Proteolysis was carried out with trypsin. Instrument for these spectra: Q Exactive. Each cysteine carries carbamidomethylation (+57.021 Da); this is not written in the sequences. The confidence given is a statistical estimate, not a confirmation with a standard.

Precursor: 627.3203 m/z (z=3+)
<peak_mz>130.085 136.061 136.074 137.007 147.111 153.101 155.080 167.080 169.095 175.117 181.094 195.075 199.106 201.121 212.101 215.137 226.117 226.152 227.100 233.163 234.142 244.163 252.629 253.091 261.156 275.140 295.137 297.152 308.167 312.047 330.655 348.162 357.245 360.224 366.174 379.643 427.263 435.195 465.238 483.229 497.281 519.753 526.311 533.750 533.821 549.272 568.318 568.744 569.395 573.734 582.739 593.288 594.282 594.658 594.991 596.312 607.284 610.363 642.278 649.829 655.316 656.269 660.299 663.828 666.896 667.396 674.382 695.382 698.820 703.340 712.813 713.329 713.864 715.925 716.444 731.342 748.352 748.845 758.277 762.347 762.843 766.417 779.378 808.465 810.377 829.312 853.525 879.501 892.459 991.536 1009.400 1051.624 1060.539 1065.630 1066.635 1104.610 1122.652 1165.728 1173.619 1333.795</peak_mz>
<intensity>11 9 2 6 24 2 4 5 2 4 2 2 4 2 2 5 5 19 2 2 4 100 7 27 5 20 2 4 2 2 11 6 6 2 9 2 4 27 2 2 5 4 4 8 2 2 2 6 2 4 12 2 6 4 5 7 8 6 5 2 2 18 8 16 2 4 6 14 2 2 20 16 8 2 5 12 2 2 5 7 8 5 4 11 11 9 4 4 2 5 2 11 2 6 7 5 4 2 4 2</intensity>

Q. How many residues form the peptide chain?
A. Its length is 16 residues.

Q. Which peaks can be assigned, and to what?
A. y1-NH3 (130.085); y1 (147.111); internal-AP (169.095); internal-PT-H2O (181.094); internal-PT (199.106); internal-PQ (226.117); y2-H2O (226.152); internal-FL-CO (233.163); y2 (244.163); b2 (253.091); internal-FL (261.156); internal-PQA (297.152); b6-H3PO4(2+) (330.655); b3-H2O (348.162); y3 (357.245); internal-FLV (360.224); b3 (366.174); b6(2+) (379.643); y7(2+) (427.263); b4-H3PO4 (435.195); internal-PTHF (483.229); internal-HFLV (497.281); y9(2+) (526.311); b10-H3PO4(2+) (533.750); y5 (569.395); b10-H2O(2+) (573.734); b10(2+) (582.739); precursor-H3PO4(3+) (594.658); precursor-H3PO4(3+) iso1 (594.991); internal-PTHFL (596.312); b11-H3PO4(2+) (607.284); b11(2+) (656.269); b6-H3PO4 (660.299); b12-H3PO4(2+) (663.828); y12(2+) (674.382); internal-PTHFLV (695.382); b12(2+) (712.813); b7-H3PO4 (731.342); b6 (758.277); b13(2+) (762.347); b13(2+) iso1 (762.843); b14-NH3(2+) (810.377); b7 (829.312); y7 (853.525); b9-H2O (1009.400); y9 (1051.624); y10 (1122.652)

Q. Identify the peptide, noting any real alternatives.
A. HDIS[Phospho]PQAPTHFLVIPK
Confidence: almost certain

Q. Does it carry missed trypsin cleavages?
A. Missed sites: 0.